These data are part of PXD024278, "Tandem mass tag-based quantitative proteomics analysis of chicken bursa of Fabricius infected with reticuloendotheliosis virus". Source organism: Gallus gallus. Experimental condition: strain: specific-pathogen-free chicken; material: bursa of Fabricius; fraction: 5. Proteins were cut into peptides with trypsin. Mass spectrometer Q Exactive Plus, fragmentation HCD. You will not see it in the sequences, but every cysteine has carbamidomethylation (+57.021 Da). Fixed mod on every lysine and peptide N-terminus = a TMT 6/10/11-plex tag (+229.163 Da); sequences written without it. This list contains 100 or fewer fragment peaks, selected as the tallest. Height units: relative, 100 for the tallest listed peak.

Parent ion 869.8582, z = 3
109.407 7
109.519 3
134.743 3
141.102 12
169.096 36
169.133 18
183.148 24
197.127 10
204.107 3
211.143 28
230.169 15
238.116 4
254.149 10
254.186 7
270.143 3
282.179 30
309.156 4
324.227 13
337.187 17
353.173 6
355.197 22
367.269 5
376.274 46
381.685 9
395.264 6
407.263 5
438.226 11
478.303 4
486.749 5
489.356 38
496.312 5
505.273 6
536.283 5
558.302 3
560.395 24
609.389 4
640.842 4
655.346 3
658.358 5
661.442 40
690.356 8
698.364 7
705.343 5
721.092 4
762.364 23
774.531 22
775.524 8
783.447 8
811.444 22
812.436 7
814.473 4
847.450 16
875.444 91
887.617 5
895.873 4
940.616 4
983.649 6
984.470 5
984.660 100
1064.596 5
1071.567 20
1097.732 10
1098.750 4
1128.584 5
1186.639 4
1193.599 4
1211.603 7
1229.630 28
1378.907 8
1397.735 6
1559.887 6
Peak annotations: 376.274 (y1 +K), 489.356 (y2 +L), 560.395 (y3 +A), 661.442 (y4 +T), 774.531 (y5 +I), 887.617 (y6 +I), 984.660 (y7 +P), 1097.732 (y8 +L), 1378.907 (y11 +PAI), 558.302 (b3 +AQE), 705.343 (b4 +M[Oxidation]), 762.364 (b5 +G), 875.444 (b6 +L), 1071.567 (b8 +PV), 1128.584 (b9 +G), 1229.630 (b10 +T), 1397.735 (b12 +PA), 698.364 (b5-CH4SO), 811.444 (b6-CH4SO), 1211.603 (b10-H2O), 1559.887 (b14-CH4SO), 847.450 (a6), 141.102 (PA-CO internal), 169.096 (PA internal), 169.133 (PV-CO internal), 183.148 (LP-CO internal), 197.127 (PV internal), 211.143 (LP internal), 254.149 (PVG internal), 270.143 (TPA internal), 282.179 (PAI internal), 324.227 (ILP internal), 355.197 (PVGT internal), 395.264 (PAIL internal), 496.312 (PIITA internal), 609.389 (PIITAL internal), 230.169 (tag ion)
Leading candidate: AQEM[Oxidation]GLPVGTPAILPIITALK (confidence 99%)
PTMs: oxidation on M4; Elemental formula: C114[13C]8H209N25[15N]2O32S; Precursor error: +1.6 ppm; Bond coverage: 16 of 20; Protein match: Zinc phosphodiesterase ELAC protein 2 (ELAC2, A0A8V1ANQ0); Taxon: Gallus gallus; Precursor neutral mass: 2606.553 Da; Residues the ladder does not order: A1-E3, P7-V8, P11-A12